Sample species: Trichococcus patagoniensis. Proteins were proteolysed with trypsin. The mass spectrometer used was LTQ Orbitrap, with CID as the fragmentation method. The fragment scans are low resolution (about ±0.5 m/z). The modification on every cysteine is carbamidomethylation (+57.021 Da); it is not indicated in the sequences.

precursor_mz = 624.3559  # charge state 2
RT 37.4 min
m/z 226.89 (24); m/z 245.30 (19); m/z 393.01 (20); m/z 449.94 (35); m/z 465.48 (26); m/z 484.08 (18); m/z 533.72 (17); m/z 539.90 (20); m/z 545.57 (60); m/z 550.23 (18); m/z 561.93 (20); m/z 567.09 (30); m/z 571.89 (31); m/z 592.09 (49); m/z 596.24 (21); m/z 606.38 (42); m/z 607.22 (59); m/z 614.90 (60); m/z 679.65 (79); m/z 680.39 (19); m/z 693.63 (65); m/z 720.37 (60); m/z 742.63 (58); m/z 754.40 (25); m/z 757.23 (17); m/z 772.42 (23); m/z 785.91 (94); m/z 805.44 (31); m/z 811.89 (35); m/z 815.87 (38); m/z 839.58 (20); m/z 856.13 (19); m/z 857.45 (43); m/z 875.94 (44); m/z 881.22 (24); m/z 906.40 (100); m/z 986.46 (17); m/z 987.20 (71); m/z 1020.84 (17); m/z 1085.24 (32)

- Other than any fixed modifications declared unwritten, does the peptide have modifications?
  Negative.

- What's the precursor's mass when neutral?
  1246.697 Da, where the mass equals 2 times (m/z − 1.00728).

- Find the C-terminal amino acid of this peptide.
  K, lysine.

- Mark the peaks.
  592.09 is y5, 906.40 is y8 +NIS, 226.89 is b2 +IL, 987.20 is b9, 856.13 is b8-H2O, 614.90 is precursor-H2O^2

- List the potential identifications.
  * ILDNISFALNK	98%

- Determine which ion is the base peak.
  m/z: 906.40 | Ion: y8 | Description: the last 8 residues (NISFALNK), charge 1+

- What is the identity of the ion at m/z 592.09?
  The ion y5 accounts for m/z 592.09: the last 5 residues (FALNK), charge 1+.

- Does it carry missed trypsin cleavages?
  Zero missed sites.

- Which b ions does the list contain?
  b2 and b9.